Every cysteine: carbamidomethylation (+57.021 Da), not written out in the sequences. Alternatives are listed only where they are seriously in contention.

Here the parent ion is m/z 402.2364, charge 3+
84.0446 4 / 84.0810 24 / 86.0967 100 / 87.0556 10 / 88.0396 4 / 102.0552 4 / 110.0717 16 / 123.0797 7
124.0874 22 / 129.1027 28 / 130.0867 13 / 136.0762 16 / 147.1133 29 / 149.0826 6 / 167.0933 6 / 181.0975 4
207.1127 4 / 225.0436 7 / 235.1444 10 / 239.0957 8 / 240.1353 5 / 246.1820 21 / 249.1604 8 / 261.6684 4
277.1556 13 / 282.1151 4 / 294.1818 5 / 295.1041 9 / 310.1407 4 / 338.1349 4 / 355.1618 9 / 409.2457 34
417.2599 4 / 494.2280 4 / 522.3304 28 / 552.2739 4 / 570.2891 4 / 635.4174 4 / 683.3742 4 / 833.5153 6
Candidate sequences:
* NEKPTIIYVK, probability 99%
Elemental formula: C56H93N13O16
Precursor mass error: +0.9 ppm
Bonds covered: 6 of 9
Neutral mass: 1203.687 Da
Peak annotations:
86.0967 imm. L/I
409.2457 y3
147.1133 y1
129.1027 y1-H2O
522.3304 y4
84.0810 imm. K-NH3
246.1820 y2
136.0762 imm. Y
277.1556 IY internal
130.0867 y1-NH3
87.0556 a1
355.1618 b3-NH3
249.1604 IY-CO internal
833.5153 y7
570.2891 b5
683.3742 b6
635.4174 y5
552.2739 b5-H2O
102.0552 imm. E
84.0446 imm. E-H2O
417.2599 y7(2+)
261.6684 y4(2+)

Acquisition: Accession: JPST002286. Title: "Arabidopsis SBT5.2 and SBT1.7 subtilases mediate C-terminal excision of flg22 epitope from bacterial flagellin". Sample details: organism: Arabidopsis thaliana; strain: Columbia; material: submerged culture medium; genotype: wild type; medium: B5 liquid medium with 1% sucrose; extract: Lys-C/trypsin digest. enzyme=trypsin. Instrument: Q Exactive (fragmentation by HCD).